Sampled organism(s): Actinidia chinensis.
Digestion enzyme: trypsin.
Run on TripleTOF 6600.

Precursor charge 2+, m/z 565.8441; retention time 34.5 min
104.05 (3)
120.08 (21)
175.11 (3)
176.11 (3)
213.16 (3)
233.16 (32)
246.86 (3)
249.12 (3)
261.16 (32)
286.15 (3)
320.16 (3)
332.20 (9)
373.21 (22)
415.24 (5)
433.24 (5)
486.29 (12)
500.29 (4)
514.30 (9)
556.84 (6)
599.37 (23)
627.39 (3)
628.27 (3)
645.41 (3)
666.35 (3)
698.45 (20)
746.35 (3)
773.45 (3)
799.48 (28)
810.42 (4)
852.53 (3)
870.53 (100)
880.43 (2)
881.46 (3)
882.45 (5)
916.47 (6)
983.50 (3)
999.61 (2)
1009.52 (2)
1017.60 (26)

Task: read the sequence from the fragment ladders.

The precursor m/z of 565.8441 at charge 2+ translates to a neutral mass of 1129.674 Da.

y-ion series, C-terminus onward, starting at 19.018 (water plus a proton):
y 373.21: +354.19 = a gap, left open
y 486.29: +113.08 = L/I
y 599.37: +113.08 = L/I
y 698.45: +99.08 = V
y 799.48: +101.03 = T
y 870.53: +71.05 = A
y 1017.60: +147.07 = F
Delta (MH+ - last y): 113.08 = L/I

b series from the N-terminal end, starting value H+ (1.007):
b2 261.16: +260.15 = a gap that fits F + L/I (order open)
b3 332.20: +71.04 = A
b4 433.24: +101.04 = T

Sequence with mass gaps: LFATVLL<354.19>. Read L as L or I.

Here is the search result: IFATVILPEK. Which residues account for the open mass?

354.19: PEK, 354.190 by calculation
The peptide's calculated mass is 1129.675 Da.

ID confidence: secure
Peak annotations:
373.21: y3
486.29: y4
599.37: y5
698.45: y6
799.48: y7
870.53: y8
1017.60: y9
261.16: b2
332.20: b3
433.24: b4
852.53: y8-H2O
500.29: y9-H2O 2+
415.24: b4-H2O
514.30: b5-H2O
627.39: b6-H2O
233.16: a2
556.84: precursor-H2O 2+
213.16: int VI
320.16: int FAT
120.08: imm F